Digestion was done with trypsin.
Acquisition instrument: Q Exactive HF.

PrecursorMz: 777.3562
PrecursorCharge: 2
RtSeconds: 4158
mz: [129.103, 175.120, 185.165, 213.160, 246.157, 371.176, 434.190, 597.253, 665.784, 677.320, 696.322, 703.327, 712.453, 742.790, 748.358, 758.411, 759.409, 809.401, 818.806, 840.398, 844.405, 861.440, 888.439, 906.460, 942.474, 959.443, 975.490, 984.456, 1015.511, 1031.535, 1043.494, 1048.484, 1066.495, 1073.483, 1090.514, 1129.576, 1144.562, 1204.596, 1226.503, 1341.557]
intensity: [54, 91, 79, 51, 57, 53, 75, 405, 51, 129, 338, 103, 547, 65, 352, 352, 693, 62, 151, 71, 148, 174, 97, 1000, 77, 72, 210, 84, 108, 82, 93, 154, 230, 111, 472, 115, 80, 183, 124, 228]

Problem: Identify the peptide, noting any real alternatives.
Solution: VLDC[Carbamidomethyl]C[Carbamidomethyl]PIVYDDGK - confident, 99%

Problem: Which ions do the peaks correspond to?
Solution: y1-H2O (129.103) | a2 (185.165) | b2 (213.160) | internal C[Carbamidomethyl]PI (371.176) | y4 (434.190) | y5 (597.253) | y6 (696.322) | internal PIVYDD (703.327) | y7 (809.401) | y8 (906.460) | y9-H2O (1048.484) | y9 (1066.495) | y11 (1341.557)

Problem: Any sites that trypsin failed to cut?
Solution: Missed sites: 0.

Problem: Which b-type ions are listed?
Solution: b2.